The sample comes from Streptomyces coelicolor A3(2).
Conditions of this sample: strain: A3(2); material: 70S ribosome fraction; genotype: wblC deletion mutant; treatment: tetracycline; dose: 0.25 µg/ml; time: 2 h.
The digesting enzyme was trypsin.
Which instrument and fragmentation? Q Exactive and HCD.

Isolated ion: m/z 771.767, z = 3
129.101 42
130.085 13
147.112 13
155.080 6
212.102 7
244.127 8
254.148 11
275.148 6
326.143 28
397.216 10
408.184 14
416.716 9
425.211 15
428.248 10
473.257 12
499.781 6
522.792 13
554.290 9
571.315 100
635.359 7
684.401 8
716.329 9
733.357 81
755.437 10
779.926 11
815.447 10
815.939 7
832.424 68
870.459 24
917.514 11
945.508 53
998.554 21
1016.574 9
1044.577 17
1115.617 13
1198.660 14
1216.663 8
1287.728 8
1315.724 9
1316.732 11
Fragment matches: 147.11: y1; 571.32: y6; 684.40: y7; 755.44: y8; 870.46: y9; 998.55: y10; 499.78: y10++; 1198.66: y12; 635.36: y13++; 733.36: b7; 832.42: b8; 416.72: b8++; 945.51: b9; 473.26: b9++; 1044.58: b10; 522.79: b10++; 1115.62: b11; 1216.66: b12; 1315.72: b13; 779.93: b15++; 815.45: b16++; 129.10: y1-H2O; 130.09: y1-NH3; 554.29: y6-NH3; 716.33: b7-NH3; 917.51: a9; 1016.57: a10; 1287.73: a13; 155.08: int(PG); 212.10: int(PGG); 244.13: int(KD); 326.14: int(PGGN); 425.21: int(PGGNV); 428.25: int(KDAI); 1316.73: b13 iso1
Call: RYAGIGDVIVATVKDAIPGGNVK [99%]
Elemental formula: C103H173N29O31
Monoisotopic mass: 2312.2852 Da
Intensity explained: 93%
Source protein: Large ribosomal subunit protein uL14 (rplN, Q9L0D0)
Position in protein: 31-53
Species: Streptomyces coelicolor